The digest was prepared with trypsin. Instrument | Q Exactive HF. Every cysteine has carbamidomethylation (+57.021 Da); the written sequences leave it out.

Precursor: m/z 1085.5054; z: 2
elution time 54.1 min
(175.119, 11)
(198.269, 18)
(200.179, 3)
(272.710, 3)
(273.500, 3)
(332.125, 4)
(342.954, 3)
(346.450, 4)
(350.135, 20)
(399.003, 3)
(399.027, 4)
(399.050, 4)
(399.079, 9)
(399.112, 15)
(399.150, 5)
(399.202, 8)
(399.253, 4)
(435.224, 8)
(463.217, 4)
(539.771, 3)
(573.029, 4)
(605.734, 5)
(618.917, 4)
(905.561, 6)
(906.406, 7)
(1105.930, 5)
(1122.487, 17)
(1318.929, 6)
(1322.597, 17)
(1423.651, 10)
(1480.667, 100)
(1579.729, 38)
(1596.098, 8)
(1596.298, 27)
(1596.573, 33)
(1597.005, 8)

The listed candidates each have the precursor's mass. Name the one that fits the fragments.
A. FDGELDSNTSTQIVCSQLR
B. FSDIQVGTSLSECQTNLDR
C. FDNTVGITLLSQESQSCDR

FSDIQVGTSLSECQTNLDR, labeled B.

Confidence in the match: 0.99
Assigned peaks: y1 175.119, b3-H2O 332.125, b3 350.135, a4 435.224, b4 463.217, y7 906.406, y9 1122.487, y11 1322.597, y12 1423.651, y13 1480.667, y14 1579.729